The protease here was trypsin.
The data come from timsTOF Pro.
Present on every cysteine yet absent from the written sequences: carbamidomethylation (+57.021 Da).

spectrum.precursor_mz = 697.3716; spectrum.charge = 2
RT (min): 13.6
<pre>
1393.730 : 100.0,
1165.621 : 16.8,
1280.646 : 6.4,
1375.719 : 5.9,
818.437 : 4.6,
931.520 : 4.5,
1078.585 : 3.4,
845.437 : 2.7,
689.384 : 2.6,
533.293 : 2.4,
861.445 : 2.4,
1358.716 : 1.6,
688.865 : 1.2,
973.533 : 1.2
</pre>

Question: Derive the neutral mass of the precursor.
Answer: That works out to 1392.729 Da: (m/z − 1.00728) × 2.

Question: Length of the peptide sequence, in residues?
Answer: Number of residues: 12.

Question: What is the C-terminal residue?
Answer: K (lysine).

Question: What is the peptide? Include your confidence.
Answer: LDSFLERPSTTK
Posterior probability: 99%

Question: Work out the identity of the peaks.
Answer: {"533.293": "y5", "818.437": "y7", "931.520": "y8", "1078.585": "y9", "1165.621": "y10", "1280.646": "y11", "861.445": "b7", "1393.730": "precursor"}